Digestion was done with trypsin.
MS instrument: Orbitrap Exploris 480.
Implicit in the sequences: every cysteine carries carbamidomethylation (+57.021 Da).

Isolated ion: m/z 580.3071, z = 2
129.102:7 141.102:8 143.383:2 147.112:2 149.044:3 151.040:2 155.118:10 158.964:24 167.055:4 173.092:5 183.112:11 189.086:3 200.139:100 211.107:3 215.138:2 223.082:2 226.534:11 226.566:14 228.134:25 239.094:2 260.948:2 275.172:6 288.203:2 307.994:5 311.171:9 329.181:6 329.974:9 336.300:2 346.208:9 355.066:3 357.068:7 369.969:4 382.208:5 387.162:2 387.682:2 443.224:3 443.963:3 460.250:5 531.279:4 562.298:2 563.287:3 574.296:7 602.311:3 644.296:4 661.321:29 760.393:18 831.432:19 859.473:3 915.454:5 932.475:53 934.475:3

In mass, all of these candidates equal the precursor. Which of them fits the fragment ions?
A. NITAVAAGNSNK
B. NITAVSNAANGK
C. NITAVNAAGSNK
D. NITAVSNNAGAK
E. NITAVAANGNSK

Candidate D.

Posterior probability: 0.99
Peak labels: 129.102 -> y1-H2O | 147.112 -> y1 | 173.092 -> int. TA | 200.139 -> a2 | 211.107 -> b2-NH3 | 215.138 -> int. IT | 228.134 -> b2 | 275.172 -> y3 | 311.171 -> b3-H2O | 329.181 -> b3 | 346.208 -> y4 | 382.208 -> b4-H2O | 387.162 -> int. SNNA | 443.224 -> y5-NH3 | 460.250 -> y5 | 574.296 -> y6 | 644.296 -> y7-NH3 | 661.321 -> y7 | 760.393 -> y8 | 831.432 -> y9 | 915.454 -> y10-NH3 | 932.475 -> y10